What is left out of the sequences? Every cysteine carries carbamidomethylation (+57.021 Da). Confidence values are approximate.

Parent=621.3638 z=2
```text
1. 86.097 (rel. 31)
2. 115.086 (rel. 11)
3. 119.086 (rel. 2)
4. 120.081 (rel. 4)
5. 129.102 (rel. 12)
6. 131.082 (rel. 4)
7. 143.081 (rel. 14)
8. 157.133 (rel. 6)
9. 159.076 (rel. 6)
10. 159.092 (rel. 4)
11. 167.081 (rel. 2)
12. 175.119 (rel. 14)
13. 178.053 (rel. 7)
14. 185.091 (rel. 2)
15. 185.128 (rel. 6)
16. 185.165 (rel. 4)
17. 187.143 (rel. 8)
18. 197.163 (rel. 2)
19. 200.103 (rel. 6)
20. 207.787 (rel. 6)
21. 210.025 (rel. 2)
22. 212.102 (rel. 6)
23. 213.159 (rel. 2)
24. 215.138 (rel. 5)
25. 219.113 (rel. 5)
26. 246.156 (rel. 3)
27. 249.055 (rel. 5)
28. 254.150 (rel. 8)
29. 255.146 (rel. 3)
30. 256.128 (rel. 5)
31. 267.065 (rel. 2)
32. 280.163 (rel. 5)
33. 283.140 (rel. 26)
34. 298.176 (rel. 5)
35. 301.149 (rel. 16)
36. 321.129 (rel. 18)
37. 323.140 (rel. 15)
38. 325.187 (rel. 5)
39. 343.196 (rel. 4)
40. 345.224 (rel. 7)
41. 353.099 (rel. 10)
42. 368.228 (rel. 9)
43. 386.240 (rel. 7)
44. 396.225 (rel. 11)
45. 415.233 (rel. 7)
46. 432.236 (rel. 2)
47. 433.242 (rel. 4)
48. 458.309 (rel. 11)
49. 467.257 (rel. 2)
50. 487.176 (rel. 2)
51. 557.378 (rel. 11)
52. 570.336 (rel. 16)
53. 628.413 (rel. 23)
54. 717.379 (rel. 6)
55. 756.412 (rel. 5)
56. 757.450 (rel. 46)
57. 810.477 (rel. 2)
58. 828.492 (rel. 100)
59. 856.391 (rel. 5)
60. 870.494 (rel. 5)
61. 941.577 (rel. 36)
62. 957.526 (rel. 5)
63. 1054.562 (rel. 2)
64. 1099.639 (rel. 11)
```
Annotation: 175.119: y1, 246.156: y2, 345.224: y3, 458.309: y4, 557.378: y5, 628.413: y6, 757.450: y7, 828.492: y8, 941.577: y9, 1099.639: y11, 143.081: b2, 200.103: b3, 301.149: b4, 810.477: y8-18, 283.140: b4-18, 396.225: b5-18, 467.257: b6-18, 115.086: a2, 131.082: internal GT-28, 157.133: internal IA-28, 159.076: internal GT, 185.128: internal IA, 185.165: internal VI-28, 187.143: internal TI-28, 213.159: internal VI, 215.138: internal TI, 343.196: internal AGTI, 86.097: Imm-L/I
Rank 1: AAGTIAEAVIVAR
P(correct): 99%
Monoisotopic mass: 1240.7139 Da
Precursor mass error: -0.7 ppm
Share of listed intensity explained: 67%
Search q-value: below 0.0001
Organism: Amycolatopsis mediterranei
Measured neutral mass: 1240.713 Da

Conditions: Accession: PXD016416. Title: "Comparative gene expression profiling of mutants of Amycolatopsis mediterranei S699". The specimen is from Amycolatopsis mediterranei S699. The sample: material: cells. Enzyme used for proteolysis: trypsin. Measurements were performed with Q Exactive as the instrument.